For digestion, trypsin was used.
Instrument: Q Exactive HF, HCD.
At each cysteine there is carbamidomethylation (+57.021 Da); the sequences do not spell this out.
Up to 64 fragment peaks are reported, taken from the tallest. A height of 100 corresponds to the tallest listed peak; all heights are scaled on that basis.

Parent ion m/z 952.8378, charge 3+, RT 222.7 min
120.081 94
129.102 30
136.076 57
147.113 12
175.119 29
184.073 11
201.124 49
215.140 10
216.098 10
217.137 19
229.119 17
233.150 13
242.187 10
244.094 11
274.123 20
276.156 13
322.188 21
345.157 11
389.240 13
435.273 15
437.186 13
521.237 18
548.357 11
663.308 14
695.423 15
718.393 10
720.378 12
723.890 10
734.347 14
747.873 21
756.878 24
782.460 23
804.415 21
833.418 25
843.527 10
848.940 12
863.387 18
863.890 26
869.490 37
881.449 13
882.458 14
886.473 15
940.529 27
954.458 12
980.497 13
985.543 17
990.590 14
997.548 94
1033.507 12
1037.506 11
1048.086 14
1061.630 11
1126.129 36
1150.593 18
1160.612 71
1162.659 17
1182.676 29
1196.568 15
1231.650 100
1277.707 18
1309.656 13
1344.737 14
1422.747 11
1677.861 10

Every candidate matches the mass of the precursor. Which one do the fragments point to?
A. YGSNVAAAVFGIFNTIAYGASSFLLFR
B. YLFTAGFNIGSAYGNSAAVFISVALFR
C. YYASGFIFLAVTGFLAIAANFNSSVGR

A, i.e. YGSNVAAAVFGIFNTIAYGASSFLLFR. A count of matched b and y ions gives 18 for A, 3 for B and 1 for C.

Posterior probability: 99%
Marked peaks: y1 = 175.12, y2 = 322.19, y3 = 435.27, y4 = 548.36, y5 = 695.42, y6 = 782.46, y7 = 869.49, y8 = 940.53, y9 = 997.55, y10 = 1160.61, y11 = 1231.65, y12 = 1344.74, b5 = 521.24, b7 = 663.31, b8 = 734.35, b9 = 833.42, b11 = 1037.51, b12 = 1150.59, internal-TI = 215.14, internal-NT = 216.10, F immonium = 120.08, Y immonium = 136.08